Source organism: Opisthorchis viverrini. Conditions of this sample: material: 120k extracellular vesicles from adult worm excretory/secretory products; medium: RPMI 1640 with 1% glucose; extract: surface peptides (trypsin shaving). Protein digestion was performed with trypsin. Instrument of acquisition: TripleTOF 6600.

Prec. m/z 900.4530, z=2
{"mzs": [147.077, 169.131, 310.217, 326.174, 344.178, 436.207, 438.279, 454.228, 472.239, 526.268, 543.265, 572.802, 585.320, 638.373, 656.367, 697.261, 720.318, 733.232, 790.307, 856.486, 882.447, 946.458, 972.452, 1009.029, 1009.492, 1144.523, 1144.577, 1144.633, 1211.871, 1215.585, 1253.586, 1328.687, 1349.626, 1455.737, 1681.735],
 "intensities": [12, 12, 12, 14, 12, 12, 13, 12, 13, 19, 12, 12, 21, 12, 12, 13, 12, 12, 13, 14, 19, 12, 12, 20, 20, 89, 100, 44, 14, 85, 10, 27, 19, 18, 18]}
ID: ETIQIAPGAQTSEELGR
Reliability: 90%
Could also be: n/a
PTMs: none | Chemical formula: C75H126N22O29 | Backbone bonds with an ion: 4 of 16
Peak annotations: 326.174 b_3-18, 344.178 b_3, 454.228 b_4-18, 472.239 b_4, 585.320 b_5, 656.367 b_6, 1144.577 y_11, 1215.585 y_12, 1328.687 y_13